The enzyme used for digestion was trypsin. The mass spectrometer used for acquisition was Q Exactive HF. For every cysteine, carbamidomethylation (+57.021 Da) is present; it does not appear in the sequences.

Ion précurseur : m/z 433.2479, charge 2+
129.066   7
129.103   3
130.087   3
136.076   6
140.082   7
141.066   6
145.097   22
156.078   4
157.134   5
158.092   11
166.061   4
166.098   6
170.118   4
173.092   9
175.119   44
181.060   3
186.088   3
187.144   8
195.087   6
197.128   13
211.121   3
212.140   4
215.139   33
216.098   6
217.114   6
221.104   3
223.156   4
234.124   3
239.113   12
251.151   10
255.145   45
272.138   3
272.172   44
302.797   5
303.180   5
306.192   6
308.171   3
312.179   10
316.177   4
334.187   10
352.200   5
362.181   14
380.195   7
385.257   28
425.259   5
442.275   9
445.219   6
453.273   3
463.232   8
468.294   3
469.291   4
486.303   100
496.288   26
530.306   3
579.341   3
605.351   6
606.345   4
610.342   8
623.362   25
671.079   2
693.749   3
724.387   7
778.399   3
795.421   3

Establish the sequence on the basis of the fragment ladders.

For the precursor at m/z 433.2479 in charge state 2+, the neutral mass is 864.481 Da.

Stepping through the y ions from the C-terminus, beginning from water plus a proton (19.018):
y1 175.119: +156.101 = R
y2 272.172: +97.053 = P
y3 385.257: +113.085 = L/I
y4 486.303: +101.046 = T
y5 623.362: +137.059 = H
MH+ - last y ion: 242.13 = maybe E + L/I, or K + N; order not shown

That gives [gap 242.13]HTLPR; these steps do not settle the rest. L is written for L/I.

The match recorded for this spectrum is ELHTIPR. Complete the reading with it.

EL accounts for the 242.13 gap (calc. 242.127).
The peptide's calculated mass is 864.482 Da.

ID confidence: very strong, 99%
Labelled peaks:
| m/z | ion |
|---|---|
| 175.12 | y1+ |
| 272.17 | y2+ |
| 385.26 | y3+ |
| 486.30 | y4+ |
| 623.36 | y5+ |
| 380.20 | b3+ |
| 158.09 | y1-NH3+ |
| 255.15 | y2-NH3+ |
| 468.29 | y4-H2O+ |
| 605.35 | y5-H2O+ |
| 303.18 | y5-H2O++ |
| 362.18 | b3-H2O+ |
| 463.23 | b4-H2O+ |
| 215.14 | a2+ |
| 352.20 | a3+ |
| 211.12 | internal HT-CO |
| 221.10 | internal HT-H2O |
| 223.16 | internal LH-CO |
| 239.11 | internal HT |
| 251.15 | internal LH |
Probable co-eluting peptide: TAITNANGQIHR (3+), giving b2+ 173.09, y2+ 312.18, y3+ 425.26, y5+ 610.34, y6+ 724.39, y7+ 795.42